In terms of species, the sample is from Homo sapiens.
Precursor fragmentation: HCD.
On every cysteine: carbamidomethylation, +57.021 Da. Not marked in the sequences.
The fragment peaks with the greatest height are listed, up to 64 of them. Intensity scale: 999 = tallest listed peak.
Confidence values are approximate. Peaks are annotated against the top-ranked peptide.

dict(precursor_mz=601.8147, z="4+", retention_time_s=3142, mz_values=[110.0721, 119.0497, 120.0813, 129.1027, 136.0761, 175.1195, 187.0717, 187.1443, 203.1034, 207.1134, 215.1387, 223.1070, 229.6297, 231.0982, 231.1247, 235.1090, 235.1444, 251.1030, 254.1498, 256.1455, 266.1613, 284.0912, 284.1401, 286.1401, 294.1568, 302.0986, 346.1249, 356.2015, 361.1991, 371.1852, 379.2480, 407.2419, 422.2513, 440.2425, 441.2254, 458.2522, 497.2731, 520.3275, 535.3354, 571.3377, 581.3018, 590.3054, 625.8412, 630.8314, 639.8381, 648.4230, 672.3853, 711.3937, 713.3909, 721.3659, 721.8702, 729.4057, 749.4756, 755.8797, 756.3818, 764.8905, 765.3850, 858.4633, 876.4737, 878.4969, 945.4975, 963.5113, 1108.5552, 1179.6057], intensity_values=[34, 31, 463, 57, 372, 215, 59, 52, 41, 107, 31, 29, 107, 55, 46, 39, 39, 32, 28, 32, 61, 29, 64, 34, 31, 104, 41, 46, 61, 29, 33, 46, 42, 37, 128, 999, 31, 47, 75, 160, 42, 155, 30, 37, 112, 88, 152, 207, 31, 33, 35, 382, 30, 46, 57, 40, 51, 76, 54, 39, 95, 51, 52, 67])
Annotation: y1 +R 175.1195; y2 +W 361.1991; y3 +P 458.2522; y3²⁺ 229.6297; y4 +L 571.3377; y5 +T 672.3853; y6 +G 729.4057; y7 +F 876.4737; y8 +S 963.5113; b2 +KH 266.1613; b4 +GV 422.2513; b5 +L 535.3354; b6 +L 648.4230; b7 +T 749.4756; b9²⁺ +ED 497.2731; b11 +GE 1179.6057; b11²⁺ 590.3054; b12²⁺ +V 639.8381; b13²⁺ +Y 721.3659; b14²⁺ +S 764.8905; y3-H2O 440.2425; y3-NH3 441.2254; y6-H2O 711.3937; y6-H2O²⁺ 356.2015; y7-H2O 858.4633; y8-H2O 945.4975; y9-H2O 1108.5552; b11-H2O²⁺ 581.3018; b12-H2O²⁺ 630.8314; b14-H2O²⁺ 755.8797; b14-NH3²⁺ 756.3818; GE internal 187.0717; LT-CO internal 187.1443; TE-CO internal 203.1034; SF-CO internal 207.1134; LT internal 215.1387; YS-CO internal 223.1070; TE internal 231.0982; SF internal 235.1090; YS internal 251.1030; PW-CO internal 256.1455; PW internal 284.1401; GEV internal 286.1401; HGV internal 294.1568; EDG internal 302.0986; TED internal 346.1249; HGVL internal 407.2419; imm H 110.0721; imm F 120.0813; imm Y 136.0761; b13²⁺ M+1 721.8702
Proposed peptide: KHGVLLTEDGEVYSFGTLPWR [99%]
Modifications: none; Molecular formula: C111H166N28O32; Precursor mass error: +3.1 ppm; Share of listed intensity explained: 92%; Cleavages seen: 16 of 20; Species: Homo sapiens; Residues whose order the peaks leave open: K1-H2, G3-V4, E8-D9, G10-E11